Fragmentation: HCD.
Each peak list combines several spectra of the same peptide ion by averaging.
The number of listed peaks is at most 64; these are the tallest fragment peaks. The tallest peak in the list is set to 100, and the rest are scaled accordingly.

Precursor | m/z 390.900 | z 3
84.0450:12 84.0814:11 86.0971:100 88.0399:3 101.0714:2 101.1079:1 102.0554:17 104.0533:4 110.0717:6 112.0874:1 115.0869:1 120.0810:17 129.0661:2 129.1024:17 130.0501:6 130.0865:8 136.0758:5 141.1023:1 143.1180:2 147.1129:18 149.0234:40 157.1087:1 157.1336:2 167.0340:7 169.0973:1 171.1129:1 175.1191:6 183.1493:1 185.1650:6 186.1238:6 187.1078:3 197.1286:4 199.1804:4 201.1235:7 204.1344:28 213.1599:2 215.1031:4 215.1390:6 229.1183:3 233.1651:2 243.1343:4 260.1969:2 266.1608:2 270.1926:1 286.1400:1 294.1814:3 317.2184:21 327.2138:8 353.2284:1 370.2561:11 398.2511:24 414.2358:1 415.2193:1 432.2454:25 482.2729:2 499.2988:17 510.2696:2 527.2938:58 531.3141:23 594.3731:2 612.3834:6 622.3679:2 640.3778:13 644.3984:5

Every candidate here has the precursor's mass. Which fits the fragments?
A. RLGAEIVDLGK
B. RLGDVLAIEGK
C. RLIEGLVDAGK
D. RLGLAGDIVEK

Final answer: A, RLGAEIVDLGK. How many b and y ions does each candidate match? 12 for A, 4 for B, 3 for C and 3 for D.

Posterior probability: 99%
Ion assignments:
147.1129 → y1
204.1344 → y2
317.2184 → y3
432.2454 → y4
531.3141 → y5
266.1608 → y5 2+
644.3984 → y6
270.1926 → b2
327.2138 → b3
398.2511 → b4
527.2938 → b5
640.3778 → b6
129.1024 → y1-H2O
130.0865 → y1-NH3
186.1238 → y2-H2O
187.1078 → y2-NH3
414.2358 → y4-H2O
415.2193 → y4-NH3
510.2696 → b5-NH3
622.3679 → b6-H2O
370.2561 → a4
499.2988 → a5
612.3834 → a6
101.0714 → GA-CO internal
129.0661 → GA internal
143.1180 → LG-CO internal
171.1129 → LG internal
185.1650 → IV-CO internal
201.1235 → DL-CO internal
213.1599 → IV internal
215.1031 → VD internal
215.1390 → EI-CO internal
229.1183 → DL internal
243.1343 → EI internal
286.1400 → DLG internal
84.0450 → immonium E-H2O
84.0814 → immonium K-NH3
86.0971 → immonium L/I
88.0399 → immonium D
101.1079 → immonium K
102.0554 → immonium E
112.0874 → immonium R-NH3